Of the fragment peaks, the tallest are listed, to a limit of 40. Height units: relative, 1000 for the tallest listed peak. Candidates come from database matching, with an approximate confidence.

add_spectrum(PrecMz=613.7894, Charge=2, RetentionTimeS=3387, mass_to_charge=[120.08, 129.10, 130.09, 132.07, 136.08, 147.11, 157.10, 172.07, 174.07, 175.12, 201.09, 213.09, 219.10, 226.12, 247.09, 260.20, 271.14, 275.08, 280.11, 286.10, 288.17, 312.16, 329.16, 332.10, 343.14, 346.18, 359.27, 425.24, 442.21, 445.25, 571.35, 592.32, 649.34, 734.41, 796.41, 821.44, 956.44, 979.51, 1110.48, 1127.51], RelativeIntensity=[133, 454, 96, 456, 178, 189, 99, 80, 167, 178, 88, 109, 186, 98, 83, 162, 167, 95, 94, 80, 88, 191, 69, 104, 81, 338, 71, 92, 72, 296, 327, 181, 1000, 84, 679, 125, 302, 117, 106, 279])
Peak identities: 175.12 (y1); 346.18 (y3); 445.25 (y4); 592.32 (y5); 649.34 (y6); 796.41 (y7); 956.44 (y8); 1127.51 (y10); 157.10 (b2); 271.14 (b3); 329.16 (y3-17); 1110.48 (y10-17); 129.10 (a2); 172.07 (int(GN)); 275.08 (int(NC(cam))); 332.10 (int(GNC(cam))); 120.08 (immonium F)
Leading candidate: VGNC(cam)FGFVGNR [confident, 99%]
PTMs: carbamidomethylation on C4
Precursor error: -1.6 ppm
Share of listed intensity explained: 59%
Species: Homo sapiens
Precursor neutral mass: 1225.564 Da
Residues the ladder does not order: G9-N10

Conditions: The sample under study is from Homo sapiens. Sample details: clinical group: histologically normal; time: fetal; material: liver; extract: basic reversed-phase peptide fractionation; method: basic reversed-phase fractionation, LTQ Orbitrap Elite; fraction: 22. Which fragmentation method? HCD.